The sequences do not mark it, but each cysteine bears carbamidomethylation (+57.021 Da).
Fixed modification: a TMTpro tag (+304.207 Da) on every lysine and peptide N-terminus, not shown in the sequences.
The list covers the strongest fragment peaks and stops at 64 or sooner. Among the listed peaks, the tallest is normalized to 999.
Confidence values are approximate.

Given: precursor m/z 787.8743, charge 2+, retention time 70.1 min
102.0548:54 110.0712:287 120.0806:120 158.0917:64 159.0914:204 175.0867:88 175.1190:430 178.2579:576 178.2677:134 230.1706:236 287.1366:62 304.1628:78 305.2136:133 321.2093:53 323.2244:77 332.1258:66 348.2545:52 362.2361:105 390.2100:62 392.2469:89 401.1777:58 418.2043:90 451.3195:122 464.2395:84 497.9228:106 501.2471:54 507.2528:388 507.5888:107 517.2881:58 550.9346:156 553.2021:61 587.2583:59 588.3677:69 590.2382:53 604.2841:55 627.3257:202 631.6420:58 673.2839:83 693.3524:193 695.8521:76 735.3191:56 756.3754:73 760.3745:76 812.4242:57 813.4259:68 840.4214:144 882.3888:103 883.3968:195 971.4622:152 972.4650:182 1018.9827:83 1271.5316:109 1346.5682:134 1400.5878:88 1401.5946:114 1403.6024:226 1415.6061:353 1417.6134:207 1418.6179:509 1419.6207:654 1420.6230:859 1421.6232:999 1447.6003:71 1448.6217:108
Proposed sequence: GW[Oxidation]EFMWNER
Confidence: moderate, 75%
Observed mass: 1573.734 Da
Fragment assignments: {"175.1190": "y1", "159.0914": "immonium W", "693.3524": "b3", "972.4650": "b5 isotope", "971.4622": "b5", "840.4214": "b4", "305.2136": "whole tag", "120.0806": "immonium F", "362.2361": "b1", "882.3888": "y6", "418.2043": "y3", "304.1628": "y2", "158.0917": "y1-NH3", "287.1366": "y2-NH3", "587.2583": "y4-NH3", "401.1777": "y3-NH3", "812.4242": "a4", "735.3191": "y5", "604.2841": "y4", "102.0548": "immonium E"}

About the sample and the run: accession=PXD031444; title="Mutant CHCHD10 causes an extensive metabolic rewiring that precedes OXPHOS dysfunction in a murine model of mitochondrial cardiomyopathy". Sampled organism(s): Mus musculus. Sample conditions: material: heart. Digested with trypsin. Instrument used: Orbitrap Fusion Lumos. Fragmentation used: HCD.